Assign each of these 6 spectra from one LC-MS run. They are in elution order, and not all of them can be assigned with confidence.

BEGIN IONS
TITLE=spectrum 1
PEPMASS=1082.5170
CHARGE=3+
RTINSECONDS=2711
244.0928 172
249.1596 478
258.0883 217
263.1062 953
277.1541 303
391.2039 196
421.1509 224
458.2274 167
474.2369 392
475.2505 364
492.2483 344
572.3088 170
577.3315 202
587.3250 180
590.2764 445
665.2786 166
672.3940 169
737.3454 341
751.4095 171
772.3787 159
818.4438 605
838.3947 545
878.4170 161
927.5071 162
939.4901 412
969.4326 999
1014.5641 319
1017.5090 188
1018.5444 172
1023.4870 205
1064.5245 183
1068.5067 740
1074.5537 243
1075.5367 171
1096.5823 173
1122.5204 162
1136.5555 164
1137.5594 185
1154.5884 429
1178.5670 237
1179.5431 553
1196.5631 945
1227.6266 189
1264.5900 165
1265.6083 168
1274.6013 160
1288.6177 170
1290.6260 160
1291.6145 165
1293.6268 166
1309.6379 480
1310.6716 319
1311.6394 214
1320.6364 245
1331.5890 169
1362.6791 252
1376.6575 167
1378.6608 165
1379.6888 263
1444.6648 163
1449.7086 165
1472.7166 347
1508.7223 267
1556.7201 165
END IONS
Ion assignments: {"y(4)": 475.2505, "y(5)": 590.2764, "y(6)": 737.3454, "y(7)": 838.3947, "y(8)": 969.4326, "y(9)": 1068.5067, "y(10)": 1196.5631, "y(11)": 1309.6379, "y(12)": 1472.7166, "b(2)": 277.1541, "b(3)": 391.2039, "b(4)": 492.2483, "b(10)": 1154.5884, "y(4)-NH3": 458.2274, "y(10)-H2O": 1178.5670, "y(10)-NH3": 1179.5431, "y(11)-H2O": 1291.6145, "b(4)-H2O": 474.2369, "b(5)-H2O": 587.3250, "b(10)-H2O": 1136.5555, "b(10)-NH3": 1137.5594, "b(12)-H2O": 1320.6364, "b(15)-NH3^2": 878.4170, "b(23)-H2O^2": 1376.6575, "a(2)": 249.1596, "internal DQ": 244.0928}
Leading candidate: LYNTISNGKYPSWTM[Oxidation]YIQVMTFDQAEK selected as M+1
How sure: 0.90
Next best: LYNTISNGKYPSW[Oxidation]TMYIQVMTFDQAEK selected as M+1 (0.05)
The site of the modification is ambiguous.
Mods: oxidation on M15; Bond coverage: 13 of 26; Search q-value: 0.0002

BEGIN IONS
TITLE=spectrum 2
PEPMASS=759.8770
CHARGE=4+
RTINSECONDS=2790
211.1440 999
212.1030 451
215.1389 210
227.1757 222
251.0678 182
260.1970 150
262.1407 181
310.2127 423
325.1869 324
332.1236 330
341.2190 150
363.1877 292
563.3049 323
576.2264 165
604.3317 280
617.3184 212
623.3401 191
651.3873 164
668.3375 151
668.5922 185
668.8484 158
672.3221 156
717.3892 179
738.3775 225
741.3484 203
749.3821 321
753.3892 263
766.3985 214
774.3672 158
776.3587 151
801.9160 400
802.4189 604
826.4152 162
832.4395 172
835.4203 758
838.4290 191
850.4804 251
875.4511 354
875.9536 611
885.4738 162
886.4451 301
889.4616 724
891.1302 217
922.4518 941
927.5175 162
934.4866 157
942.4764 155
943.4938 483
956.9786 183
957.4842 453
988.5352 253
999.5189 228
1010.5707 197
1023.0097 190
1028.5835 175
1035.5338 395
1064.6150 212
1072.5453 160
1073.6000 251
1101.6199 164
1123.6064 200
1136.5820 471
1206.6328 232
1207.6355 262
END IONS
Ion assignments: {"y(2)": 262.1407, "y(3)": 363.1877, "y(5)": 563.3049, "y(6)": 749.3821, "y(7)": 886.4451, "y(8)": 999.5189, "y(13)^2": 774.3672, "y(14)^2": 838.4290, "y(16)^2": 943.4938, "y(16)-H2O^2": 934.4866, "b(3)-H2O": 332.1236}
Leading candidate: DSFPLM[Oxidation]WEQPLKGNTFELHWSITDK selected as M+1
How sure: 0.75
Next best: DSFPLMW[Oxidation]EQPLKGNTFELHWSITDK selected as M+1 (0.10)
The site of the modification is ambiguous.

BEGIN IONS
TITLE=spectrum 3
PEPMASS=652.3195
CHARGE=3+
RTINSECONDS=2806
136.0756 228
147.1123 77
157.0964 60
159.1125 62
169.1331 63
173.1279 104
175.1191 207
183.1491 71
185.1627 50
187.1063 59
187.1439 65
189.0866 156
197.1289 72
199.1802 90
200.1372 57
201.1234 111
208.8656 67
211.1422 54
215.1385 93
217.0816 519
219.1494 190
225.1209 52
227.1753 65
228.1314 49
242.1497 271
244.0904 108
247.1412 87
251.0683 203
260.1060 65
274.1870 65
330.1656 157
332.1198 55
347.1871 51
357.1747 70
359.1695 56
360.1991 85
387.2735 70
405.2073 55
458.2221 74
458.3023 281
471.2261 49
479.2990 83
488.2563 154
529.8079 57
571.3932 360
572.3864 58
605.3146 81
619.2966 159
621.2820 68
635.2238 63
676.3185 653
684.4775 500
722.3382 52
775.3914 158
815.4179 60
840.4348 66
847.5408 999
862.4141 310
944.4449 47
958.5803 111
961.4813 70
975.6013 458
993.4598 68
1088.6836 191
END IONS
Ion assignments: {"y(1)": 175.1191, "y(3)": 360.1991, "y(4)": 488.2563, "y(5)": 619.2966, "y(6)": 676.3185, "y(7)": 775.3914, "y(8)": 862.4141, "y(9)": 993.4598, "b(2)": 247.1412, "b(5)": 605.3146, "b(8)": 961.4813, "y(4)-NH3": 471.2261, "b(7)-NH3": 815.4179, "b(8)-NH3": 944.4449, "a(2)": 219.1494, "internal LNE": 357.1747}
Leading candidate: FVMNLLNEMSVGMQANR selected as M+1
How sure: 0.99
Mods: none; Bond coverage: 10 of 16; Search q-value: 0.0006

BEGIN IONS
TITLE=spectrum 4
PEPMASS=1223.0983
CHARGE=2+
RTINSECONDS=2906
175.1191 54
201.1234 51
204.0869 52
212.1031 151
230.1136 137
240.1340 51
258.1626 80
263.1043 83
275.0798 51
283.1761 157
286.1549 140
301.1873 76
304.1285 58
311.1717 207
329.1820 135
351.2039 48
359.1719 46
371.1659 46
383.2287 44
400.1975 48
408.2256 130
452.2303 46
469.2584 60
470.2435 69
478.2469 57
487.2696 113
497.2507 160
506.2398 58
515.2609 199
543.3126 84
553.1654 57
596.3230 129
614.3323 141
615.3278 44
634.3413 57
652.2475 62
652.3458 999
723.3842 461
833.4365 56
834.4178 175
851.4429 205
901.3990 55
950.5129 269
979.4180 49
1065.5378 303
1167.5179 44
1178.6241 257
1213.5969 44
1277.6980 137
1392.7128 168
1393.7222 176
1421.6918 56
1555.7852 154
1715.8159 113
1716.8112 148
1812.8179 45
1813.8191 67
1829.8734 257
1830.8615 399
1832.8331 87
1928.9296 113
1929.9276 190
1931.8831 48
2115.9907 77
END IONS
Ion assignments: {"y(3)": 351.2039, "y(4)": 408.2256, "y(6)": 652.3458, "y(7)": 723.3842, "y(8)": 851.4429, "y(9)": 950.5129, "y(10)": 1065.5378, "y(11)": 1178.6241, "y(12)": 1277.6980, "y(13)": 1392.7128, "y(14)": 1555.7852, "y(15)": 1715.8159, "y(16)": 1829.8734, "y(17)": 1928.9296, "b(3)": 230.1136, "b(4)": 329.1820, "b(5)": 515.2609, "b(6)": 614.3323, "y(8)-NH3": 834.4178, "y(16)-NH3": 1812.8179, "b(3)-H2O": 212.1031, "b(4)-H2O": 311.1717, "b(5)-H2O": 497.2507, "b(6)-H2O": 596.3230, "a(4)": 301.1873, "a(5)": 487.2696, "internal TV": 201.1234, "internal VW-CO": 258.1626, "internal NC[Carbamidomethyl]": 275.0798, "internal VW": 286.1549, "internal PFGG": 359.1719, "internal WVN": 400.1975, "internal PFGGF": 506.2398, "y(13) iso1": 1393.7222, "y(15) iso1": 1716.8112, "y(16)-NH3 iso1": 1813.8191, "y(16) iso1": 1830.8615, "y(17) iso1": 1929.9276}
Leading candidate: AGTVWVNC[Carbamidomethyl]YDVLDVQAPFGGFK selected as M+2
How sure: 0.90
Next best: AGTVWVN[Deamidated]C[Carbamidomethyl]YDVLDVQAPFGGFK selected as M+1 (0.10)
Either deamidation, or the instrument picked a heavier isotope.
Mods: carbamidomethylation on C8; Bond coverage: 16 of 21; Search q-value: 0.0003

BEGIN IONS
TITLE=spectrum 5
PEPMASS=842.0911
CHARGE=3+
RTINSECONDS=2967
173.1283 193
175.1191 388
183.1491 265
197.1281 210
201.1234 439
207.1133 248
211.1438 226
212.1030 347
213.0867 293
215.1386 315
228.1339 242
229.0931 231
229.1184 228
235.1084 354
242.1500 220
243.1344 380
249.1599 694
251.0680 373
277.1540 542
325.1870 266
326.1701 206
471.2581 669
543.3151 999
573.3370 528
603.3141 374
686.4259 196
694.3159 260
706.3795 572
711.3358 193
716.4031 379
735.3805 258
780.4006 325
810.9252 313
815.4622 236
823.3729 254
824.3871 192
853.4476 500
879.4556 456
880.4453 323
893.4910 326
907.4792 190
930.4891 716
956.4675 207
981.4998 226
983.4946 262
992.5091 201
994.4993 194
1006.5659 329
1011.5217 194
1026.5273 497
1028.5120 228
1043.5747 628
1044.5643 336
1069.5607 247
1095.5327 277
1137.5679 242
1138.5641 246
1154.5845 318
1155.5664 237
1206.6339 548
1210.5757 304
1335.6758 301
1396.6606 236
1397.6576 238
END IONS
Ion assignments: {"y(5)": 543.3151, "y(6)": 706.3795, "y(7)": 853.4476, "y(8)": 981.4998, "y(9)": 1095.5327, "y(10)": 1210.5757, "y(11)": 1396.6606, "b(2)": 277.1540, "b(9)": 1028.5120, "y(2)-NH3": 201.1234, "a(2)": 249.1599, "internal PDL": 326.1701, "y(11) iso1": 1397.6576}
Leading candidate: LYVTTSLYSVWDNQFYPDLAK selected as M+1
How sure: 0.90
Mods: none; Bond coverage: 9 of 20; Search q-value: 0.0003

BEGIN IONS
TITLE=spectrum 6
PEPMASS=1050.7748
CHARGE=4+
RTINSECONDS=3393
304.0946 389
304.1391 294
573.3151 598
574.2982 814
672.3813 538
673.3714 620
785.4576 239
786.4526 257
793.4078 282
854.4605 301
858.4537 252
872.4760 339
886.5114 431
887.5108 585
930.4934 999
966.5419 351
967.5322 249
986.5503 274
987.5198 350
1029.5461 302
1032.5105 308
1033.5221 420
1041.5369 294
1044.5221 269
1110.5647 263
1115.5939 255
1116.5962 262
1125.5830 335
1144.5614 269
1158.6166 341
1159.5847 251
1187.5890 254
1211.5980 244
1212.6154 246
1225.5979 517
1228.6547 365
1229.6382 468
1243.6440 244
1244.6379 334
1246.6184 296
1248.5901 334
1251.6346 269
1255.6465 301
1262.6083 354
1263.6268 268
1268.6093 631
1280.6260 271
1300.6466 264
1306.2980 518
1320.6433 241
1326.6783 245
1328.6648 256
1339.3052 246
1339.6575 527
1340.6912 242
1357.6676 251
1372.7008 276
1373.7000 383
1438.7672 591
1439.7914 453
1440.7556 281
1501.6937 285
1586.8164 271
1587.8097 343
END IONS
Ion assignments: {"y(5)": 574.2982, "y(6)": 673.3714, "y(7)": 786.4526, "y(8)": 887.5108, "y(9)": 986.5503, "y(10)": 1115.5939, "y(11)": 1244.6379, "y(12)": 1373.7000, "y(14)": 1587.8097, "y(15)^2": 858.4537, "y(23)^2": 1280.6260, "y(30)^3": 1144.5614, "y(31)^3": 1187.5890, "y(32)^3": 1225.5979, "y(33)^3": 1268.6093, "y(34)^3": 1306.2980, "y(35)^3": 1339.3052, "b(24)^2": 1357.6676, "y(10) iso1": 1116.5962}
Leading candidate: IAVLENELEETENRAEEAEESVKTLEEEVTLVGN[Deamidated]NLR
How sure: 0.45
Next best: IAVLENELEETENRAEEAEESVKTLEEEVTLVGNN[Deamidated]LR (0.35)
The site of the modification is ambiguous.

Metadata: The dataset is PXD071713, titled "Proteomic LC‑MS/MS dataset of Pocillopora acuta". The specimen is from Pocillopora acuta. The sample: material: whole larvae (pool of 10); time: stage 4 settler. The sample was digested using trypsin. Precursors were fragmented using HCD; instrument: Q Exactive HF.